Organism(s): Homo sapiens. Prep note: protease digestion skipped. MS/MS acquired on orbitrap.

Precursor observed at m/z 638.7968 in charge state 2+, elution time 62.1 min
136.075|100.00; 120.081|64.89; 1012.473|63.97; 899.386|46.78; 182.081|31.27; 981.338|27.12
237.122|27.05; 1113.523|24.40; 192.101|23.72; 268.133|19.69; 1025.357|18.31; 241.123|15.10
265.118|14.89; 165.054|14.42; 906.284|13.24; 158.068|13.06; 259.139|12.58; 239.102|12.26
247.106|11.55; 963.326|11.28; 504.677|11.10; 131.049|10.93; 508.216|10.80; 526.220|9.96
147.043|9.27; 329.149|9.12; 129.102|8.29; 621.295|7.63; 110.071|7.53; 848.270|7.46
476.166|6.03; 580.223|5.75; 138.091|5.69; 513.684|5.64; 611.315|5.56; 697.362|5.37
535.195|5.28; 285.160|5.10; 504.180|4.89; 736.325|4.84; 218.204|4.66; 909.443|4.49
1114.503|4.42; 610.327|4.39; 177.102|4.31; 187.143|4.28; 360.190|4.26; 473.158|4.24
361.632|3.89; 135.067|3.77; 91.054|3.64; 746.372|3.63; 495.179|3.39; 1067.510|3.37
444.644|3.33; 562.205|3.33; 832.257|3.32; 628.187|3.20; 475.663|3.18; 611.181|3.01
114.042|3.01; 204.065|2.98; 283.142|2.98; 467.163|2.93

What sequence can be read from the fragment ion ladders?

Converting the precursor at m/z 638.7968 (2+) to neutral mass gives 1275.579 Da.

With water plus a proton (19.018) as the starting point, the y ladder from the C-terminus reads:
y1 182.081: +163.063 = Y
y2 239.102: +57.021 = G
y? 580.223: +341.121 = an unassigned stretch
y? 736.325: +156.102 = R
y? 899.386: +163.061 = Y
y? 1012.473: +113.087 = L/I
y? 1113.523: +101.050 = T
Subtracting the last y ion from MH+: 163.06 = Y

b-ion series, N-terminus onward, starting at 1.007 (a proton):
b2 265.118: +264.111 = a gap that fits T + Y (order open)
b? 697.362: +432.244 = an unassigned stretch
b? 909.443: +212.081 = a gap that fits D + P (order open)
Remaining mass between the last b ion and MH+ - H2O: 349.13 = a gap that fits W + Y (order open)

Joining the ladders at b 909.443 and y 239.102: 129.05 = E

These singly charged ions give only part of the sequence: YTLYR[gap 212.081]EGY. Any L could be I.

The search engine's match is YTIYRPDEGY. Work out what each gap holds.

The gap of 212.081 is PD, calculated 212.080.
Peptide mass: 1275.577 Da (calculated).

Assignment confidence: confident
Ion assignments:
immonium Y	136.075
y1	182.081
a2	237.122
y2	239.102
b2-H2O	247.106
b2	265.118
b3-H2O	360.190
y5	580.223
b5	697.362
y6	736.325
y7	899.386
b7	909.443
y8	1012.473
y9	1113.523